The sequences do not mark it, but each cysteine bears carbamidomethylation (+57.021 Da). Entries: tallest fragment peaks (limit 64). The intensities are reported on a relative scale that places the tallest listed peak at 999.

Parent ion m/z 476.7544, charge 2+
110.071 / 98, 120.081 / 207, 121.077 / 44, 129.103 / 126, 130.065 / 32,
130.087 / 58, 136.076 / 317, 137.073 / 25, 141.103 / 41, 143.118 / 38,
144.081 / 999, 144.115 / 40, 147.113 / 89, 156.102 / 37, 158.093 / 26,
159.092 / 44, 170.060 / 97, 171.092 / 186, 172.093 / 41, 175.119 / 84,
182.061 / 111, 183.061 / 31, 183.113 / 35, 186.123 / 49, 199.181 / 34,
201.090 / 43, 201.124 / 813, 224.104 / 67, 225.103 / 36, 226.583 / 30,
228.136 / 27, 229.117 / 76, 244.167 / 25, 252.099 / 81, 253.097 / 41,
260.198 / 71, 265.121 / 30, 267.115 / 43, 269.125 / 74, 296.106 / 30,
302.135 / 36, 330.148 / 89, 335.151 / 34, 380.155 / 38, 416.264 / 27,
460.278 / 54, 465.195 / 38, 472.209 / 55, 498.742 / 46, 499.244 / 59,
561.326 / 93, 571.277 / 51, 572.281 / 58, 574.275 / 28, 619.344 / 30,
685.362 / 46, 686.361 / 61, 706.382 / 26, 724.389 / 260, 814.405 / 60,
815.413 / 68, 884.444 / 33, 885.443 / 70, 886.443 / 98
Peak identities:
| m/z | ion |
|---|---|
| 147.113 | y1+ +K |
| 260.198 | y2+ +L |
| 460.278 | y4+ +AE |
| 561.326 | y5+ +T |
| 724.389 | y6+ +Y |
| 229.117 | b2+ +DI |
| 129.103 | y1-H2O+ |
| 130.087 | y1-NH3+ |
| 706.382 | y6-H2O+ |
| 201.124 | a2+ |
| 302.135 | int(TAE) |
| 136.076 | Y immonium |
Top hit: DIYTAELK [high, 98%]
PTMs: none | Monoisotopic mass: 951.4913 Da | Source protein: Ubiquitin carboxyl-terminal hydrolase 2 (UCH2, O04482) | Position in protein: 226-233 | Order not shown by the fragments: D1-I2, A5-E6

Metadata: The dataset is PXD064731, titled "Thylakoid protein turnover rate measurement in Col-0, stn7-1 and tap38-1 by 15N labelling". Biological source: Arabidopsis thaliana. Experimental condition: strain: Col-0; genotype: wild type; treatment: 15N metabolic labelling. The digest was prepared with trypsin. The fragmentation method was HCD, and the measurements were made on Orbitrap Exploris 240.